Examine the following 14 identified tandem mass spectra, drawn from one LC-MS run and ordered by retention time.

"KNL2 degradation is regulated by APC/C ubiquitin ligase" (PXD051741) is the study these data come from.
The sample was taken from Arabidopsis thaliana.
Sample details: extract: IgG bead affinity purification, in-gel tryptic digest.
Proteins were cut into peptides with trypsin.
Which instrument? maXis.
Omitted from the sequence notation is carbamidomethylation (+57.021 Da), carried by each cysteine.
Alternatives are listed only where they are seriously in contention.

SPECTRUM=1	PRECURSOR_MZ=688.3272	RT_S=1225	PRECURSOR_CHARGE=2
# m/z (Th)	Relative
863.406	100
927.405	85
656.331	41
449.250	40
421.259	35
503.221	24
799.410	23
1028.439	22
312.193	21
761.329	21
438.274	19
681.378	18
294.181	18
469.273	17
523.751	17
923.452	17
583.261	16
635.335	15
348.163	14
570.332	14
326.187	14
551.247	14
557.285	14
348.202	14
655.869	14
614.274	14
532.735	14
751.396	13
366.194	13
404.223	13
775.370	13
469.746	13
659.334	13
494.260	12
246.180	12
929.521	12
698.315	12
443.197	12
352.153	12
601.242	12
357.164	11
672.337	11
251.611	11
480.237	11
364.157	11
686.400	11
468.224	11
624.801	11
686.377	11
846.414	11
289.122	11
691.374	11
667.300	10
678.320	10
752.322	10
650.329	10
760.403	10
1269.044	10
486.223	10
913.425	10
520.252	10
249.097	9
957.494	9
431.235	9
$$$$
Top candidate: TPLHPYM[Oxidation]TPM[Oxidation]R [90%]
Fragment matches: 294.18 [b3-H2O], 312.19 [b3], 348.20 [int PLH], 431.24 [b4-H2O], 449.25 [b4], 503.22 [y4-NH3], 520.25 [y4], 532.74 [y8++], 656.33 [precursor-CH4SO++], 863.41 [y7-CH4SO], 927.41 [y7]

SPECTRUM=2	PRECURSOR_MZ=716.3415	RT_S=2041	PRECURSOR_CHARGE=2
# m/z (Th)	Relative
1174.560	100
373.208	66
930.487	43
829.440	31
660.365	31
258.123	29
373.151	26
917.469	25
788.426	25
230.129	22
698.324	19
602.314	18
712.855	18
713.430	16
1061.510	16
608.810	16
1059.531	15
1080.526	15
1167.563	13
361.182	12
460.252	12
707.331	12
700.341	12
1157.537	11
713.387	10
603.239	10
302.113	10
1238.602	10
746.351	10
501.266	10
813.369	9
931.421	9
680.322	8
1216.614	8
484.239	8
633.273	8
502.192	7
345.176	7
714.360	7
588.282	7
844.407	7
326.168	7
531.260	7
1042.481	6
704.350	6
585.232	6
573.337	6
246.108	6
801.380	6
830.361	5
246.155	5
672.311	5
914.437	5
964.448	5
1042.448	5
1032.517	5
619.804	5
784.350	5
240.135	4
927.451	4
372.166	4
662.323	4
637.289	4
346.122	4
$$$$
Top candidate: AWDETLNTQPEK [99%]
Fragment matches: 230.13 [a2], 258.12 [b2], 302.11 [int WD], 346.12 [int DET], 373.15 [b3], 373.21 [y3], 484.24 [y4-NH3], 501.27 [y4], 502.19 [b4], 585.23 [b5-H2O], 602.31 [y5], 603.24 [b5], 672.31 [y11-NH3++], 707.33 [precursor-H2O++], 829.44 [y7], 830.36 [b7], 930.49 [y8], 931.42 [b8], 1042.45 [b9-NH3], 1059.53 [y9], 1157.54 [y10-NH3], 1174.56 [y10]

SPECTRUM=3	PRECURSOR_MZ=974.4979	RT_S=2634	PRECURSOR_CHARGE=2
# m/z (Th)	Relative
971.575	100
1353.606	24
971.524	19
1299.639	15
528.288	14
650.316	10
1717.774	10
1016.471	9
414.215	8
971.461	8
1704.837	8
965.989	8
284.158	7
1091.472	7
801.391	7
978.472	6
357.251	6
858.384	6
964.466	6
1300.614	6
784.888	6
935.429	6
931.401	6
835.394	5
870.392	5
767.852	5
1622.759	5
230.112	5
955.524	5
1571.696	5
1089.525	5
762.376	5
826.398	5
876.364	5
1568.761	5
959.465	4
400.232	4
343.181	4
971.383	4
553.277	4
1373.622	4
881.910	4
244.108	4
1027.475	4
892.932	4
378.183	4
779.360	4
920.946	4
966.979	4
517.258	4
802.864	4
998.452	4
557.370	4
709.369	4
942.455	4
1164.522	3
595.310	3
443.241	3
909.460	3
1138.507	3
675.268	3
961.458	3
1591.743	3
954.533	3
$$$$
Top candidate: KVFEEEGDQESLSILPK [90%]
Fragment matches: 357.25 [y3], 557.37 [y5], 762.38 [b6], 801.39 [b7-H2O], 892.93 [b16-NH3++], 965.99 [precursor-NH3++], 1373.62 [b12-H2O], 1591.74 [b14], 1704.84 [b15]

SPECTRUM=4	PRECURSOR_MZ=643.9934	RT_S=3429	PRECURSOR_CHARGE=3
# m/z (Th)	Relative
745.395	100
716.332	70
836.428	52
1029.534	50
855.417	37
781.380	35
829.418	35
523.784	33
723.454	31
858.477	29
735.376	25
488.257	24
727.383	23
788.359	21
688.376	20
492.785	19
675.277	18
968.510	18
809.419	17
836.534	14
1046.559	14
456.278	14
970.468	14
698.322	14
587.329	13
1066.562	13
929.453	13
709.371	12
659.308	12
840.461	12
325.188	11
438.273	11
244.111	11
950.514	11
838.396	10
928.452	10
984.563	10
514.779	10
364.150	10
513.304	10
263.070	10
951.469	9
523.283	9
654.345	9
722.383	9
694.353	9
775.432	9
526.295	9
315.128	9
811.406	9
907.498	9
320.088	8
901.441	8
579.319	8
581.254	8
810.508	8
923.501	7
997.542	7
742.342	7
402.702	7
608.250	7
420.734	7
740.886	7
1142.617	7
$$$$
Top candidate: M[Oxidation]DGIQNLISLIGSSSHNK [90%]
Fragment matches: 263.07 [b2], 320.09 [b3], 659.31 [y6], 675.28 [b6], 698.32 [y7-H2O], 716.33 [y7], 740.89 [y14-NH3++], 788.36 [b7], 811.41 [y8-H2O], 829.42 [y8], 901.44 [b8], 970.47 [b9-H2O], 1029.53 [y10], 1142.62 [y11]

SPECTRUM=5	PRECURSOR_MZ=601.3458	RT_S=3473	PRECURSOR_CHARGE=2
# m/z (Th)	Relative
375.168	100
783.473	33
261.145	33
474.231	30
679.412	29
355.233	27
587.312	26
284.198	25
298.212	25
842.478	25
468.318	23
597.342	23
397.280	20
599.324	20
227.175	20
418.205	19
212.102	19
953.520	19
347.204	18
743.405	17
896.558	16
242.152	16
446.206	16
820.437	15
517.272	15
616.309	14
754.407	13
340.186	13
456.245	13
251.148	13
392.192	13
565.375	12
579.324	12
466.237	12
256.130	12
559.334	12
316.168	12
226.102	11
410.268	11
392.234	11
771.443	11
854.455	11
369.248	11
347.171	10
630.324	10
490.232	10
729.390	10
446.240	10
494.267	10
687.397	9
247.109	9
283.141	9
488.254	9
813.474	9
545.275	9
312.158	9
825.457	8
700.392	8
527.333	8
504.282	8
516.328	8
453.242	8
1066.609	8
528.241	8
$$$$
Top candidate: ILAVAPNYVIE [99%]
Fragment matches: 227.18 [b2], 261.15 [y2], 298.21 [b3], 397.28 [b4], 468.32 [b5], 565.38 [b6], 679.41 [b7], 825.46 [b8-NH3], 842.48 [b8]

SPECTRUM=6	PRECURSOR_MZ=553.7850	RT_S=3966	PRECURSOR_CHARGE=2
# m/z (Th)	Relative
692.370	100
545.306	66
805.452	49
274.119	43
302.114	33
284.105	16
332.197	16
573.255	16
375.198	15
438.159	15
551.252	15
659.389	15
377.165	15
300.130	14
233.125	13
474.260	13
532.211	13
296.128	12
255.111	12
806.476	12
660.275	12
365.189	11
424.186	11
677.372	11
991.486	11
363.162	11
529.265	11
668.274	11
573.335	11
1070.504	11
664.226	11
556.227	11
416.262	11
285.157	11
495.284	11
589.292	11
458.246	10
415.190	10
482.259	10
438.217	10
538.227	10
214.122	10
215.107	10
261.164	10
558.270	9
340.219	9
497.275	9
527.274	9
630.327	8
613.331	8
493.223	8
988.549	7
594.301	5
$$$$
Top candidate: DWLFALEGR [99%]
Fragment matches: 274.12 [a2], 284.11 [b2-H2O], 302.11 [b2], 332.20 [int LFA], 415.19 [b3], 474.26 [y4], 545.31 [y5], 692.37 [y6], 805.45 [y7]

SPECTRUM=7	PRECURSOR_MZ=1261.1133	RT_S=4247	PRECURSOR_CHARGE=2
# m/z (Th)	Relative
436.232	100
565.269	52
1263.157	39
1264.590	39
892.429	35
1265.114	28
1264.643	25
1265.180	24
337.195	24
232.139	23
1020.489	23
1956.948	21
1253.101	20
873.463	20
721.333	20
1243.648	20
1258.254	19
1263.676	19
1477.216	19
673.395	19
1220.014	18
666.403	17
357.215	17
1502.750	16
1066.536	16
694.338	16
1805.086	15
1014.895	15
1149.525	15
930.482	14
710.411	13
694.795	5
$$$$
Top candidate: VSPYIAELEQLEEQAQQEGFGR [90%]
Fragment matches: 232.14 [y2], 436.23 [y4], 565.27 [y5], 873.46 [b8], 892.43 [y8], 1020.49 [y9], 1149.53 [y10], 1243.65 [b11], 1956.95 [b17]

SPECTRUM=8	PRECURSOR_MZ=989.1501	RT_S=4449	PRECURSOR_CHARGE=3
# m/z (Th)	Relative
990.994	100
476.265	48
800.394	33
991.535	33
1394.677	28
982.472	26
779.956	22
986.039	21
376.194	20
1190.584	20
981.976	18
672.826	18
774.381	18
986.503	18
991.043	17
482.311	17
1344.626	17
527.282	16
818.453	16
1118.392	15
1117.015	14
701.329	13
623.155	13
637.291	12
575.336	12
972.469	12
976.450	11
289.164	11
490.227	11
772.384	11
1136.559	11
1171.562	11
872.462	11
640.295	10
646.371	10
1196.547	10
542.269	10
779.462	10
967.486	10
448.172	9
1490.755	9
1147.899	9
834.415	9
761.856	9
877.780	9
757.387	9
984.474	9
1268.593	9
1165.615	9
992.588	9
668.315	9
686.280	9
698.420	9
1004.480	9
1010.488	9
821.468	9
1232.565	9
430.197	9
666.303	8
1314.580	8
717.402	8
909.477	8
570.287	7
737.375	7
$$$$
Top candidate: QWVDTAVSTENLVQGFDQETAAVVMAR [90%]
Fragment matches: 430.20 [int QETA], 476.27 [y4], 575.34 [y5], 646.37 [y6], 701.33 [b6], 717.40 [y7], 761.86 [y14++], 800.39 [b7], 818.45 [y8], 1190.58 [y11], 1344.63 [b12], 1394.68 [y13]

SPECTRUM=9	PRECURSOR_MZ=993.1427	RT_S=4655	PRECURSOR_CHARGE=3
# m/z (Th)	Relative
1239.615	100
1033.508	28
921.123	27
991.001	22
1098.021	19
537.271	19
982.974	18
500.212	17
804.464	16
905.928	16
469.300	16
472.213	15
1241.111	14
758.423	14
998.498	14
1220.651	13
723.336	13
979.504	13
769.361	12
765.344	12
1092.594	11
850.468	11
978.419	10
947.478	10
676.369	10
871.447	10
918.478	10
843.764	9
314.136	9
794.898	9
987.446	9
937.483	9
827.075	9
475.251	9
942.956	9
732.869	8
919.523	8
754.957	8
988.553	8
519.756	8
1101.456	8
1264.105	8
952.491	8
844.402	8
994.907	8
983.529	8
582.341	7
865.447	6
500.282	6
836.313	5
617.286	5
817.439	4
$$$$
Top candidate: DTPWPSVEAIAPYVDNDHVFCLLYR [90%]
Fragment matches: 314.14 [b3], 500.21 [b4], 765.34 [b7-H2O], 871.45 [y6], 905.93 [y14++], 921.12 [y23+++], 1033.51 [y17++], 1098.02 [y18++], 1239.62 [y21++], 1264.11 [b22++]

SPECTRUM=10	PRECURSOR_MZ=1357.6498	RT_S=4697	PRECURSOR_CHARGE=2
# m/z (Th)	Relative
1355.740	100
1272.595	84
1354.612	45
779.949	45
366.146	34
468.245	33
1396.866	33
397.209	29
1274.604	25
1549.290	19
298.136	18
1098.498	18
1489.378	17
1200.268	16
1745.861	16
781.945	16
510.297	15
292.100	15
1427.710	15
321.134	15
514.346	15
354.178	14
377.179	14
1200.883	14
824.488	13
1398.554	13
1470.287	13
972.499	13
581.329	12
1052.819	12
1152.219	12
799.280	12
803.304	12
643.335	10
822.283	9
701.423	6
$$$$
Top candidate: AVPAEPMSWEVSEELSDLYAIYSK [90%]
Fragment matches: 397.21 [y3], 468.25 [b5], 510.30 [y4], 581.33 [y5], 972.50 [y8], 1098.50 [b10], 1272.60 [y22++], 1745.86 [y15]

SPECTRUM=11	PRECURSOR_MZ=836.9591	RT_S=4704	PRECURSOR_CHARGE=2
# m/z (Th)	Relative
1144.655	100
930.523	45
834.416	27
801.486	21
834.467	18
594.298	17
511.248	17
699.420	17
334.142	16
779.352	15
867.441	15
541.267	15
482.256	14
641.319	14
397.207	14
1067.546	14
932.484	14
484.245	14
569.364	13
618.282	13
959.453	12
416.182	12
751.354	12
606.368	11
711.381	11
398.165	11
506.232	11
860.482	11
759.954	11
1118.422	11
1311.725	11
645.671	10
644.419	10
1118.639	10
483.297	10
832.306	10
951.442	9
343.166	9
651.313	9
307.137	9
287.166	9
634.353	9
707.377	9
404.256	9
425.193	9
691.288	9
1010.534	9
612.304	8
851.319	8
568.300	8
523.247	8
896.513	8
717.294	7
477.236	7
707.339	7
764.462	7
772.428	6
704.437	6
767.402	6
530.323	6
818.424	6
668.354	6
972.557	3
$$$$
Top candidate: DVNSITLESALELLR [90%]
Fragment matches: 398.17 [b4-H2O], 416.18 [b4], 511.25 [b5-H2O], 530.32 [y4], 612.30 [b6-H2O], 801.49 [y7], 930.52 [y8], 959.45 [b9], 1144.66 [y10]

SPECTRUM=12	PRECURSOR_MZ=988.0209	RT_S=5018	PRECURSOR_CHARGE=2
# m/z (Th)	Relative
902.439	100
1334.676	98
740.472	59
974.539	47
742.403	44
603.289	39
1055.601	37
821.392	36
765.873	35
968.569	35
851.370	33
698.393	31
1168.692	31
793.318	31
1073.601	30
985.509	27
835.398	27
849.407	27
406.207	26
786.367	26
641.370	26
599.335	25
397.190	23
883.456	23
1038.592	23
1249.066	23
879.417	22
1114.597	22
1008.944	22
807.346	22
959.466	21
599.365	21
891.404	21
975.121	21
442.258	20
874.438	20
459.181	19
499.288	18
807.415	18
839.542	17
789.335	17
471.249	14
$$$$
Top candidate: EWVLLGYLVCPDELLR [90%]
Fragment matches: 397.19 [b3-H2O], 471.25 [int DELL], 641.37 [b5], 698.39 [b6], 742.40 [y6], 902.44 [y7], 974.54 [b8], 1055.60 [b9-H2O], 1073.60 [b9], 1114.60 [y9], 1334.68 [y11]

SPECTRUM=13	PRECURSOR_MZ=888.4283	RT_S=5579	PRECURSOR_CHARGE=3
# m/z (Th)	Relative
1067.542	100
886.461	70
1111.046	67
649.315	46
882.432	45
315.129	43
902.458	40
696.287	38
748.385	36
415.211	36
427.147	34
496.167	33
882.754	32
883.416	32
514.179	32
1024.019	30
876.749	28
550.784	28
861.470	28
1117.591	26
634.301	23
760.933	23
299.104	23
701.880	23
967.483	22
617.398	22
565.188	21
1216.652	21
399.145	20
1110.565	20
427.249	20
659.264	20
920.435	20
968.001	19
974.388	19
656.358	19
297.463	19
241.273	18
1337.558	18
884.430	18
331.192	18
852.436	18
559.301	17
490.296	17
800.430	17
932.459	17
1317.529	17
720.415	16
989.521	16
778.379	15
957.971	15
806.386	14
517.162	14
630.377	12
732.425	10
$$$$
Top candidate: QGEESSIEDLMDLVQQIVSFHMK [90%]
Fragment matches: 315.13 [b3], 415.21 [y3], 427.15 [b4-NH3], 514.18 [b5-NH3], 550.78 [y9-NH3++], 559.30 [y9++], 649.32 [y5], 656.36 [y11-H2O++], 748.39 [y6], 861.47 [y7], 882.43 [precursor-H2O+++], 882.75 [precursor-NH3+++], 902.46 [y15++], 957.97 [y16-H2O++], 989.52 [y8], 1110.57 [y19++], 1117.59 [y9], 1216.65 [y10], 1317.53 [b12-NH3]

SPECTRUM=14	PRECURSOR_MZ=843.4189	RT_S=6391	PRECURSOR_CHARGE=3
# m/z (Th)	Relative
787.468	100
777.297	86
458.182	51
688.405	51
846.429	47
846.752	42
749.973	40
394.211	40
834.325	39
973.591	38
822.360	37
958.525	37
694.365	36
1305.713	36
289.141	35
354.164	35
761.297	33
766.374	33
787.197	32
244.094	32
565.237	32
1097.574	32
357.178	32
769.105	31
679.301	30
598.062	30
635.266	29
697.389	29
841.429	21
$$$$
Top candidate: NEEEFQGFLNEFASVVWTLLR [90%]
Fragment matches: 244.09 [b2], 688.41 [y5], 777.30 [b6], 787.47 [y6], 834.33 [b7], 973.59 [y8]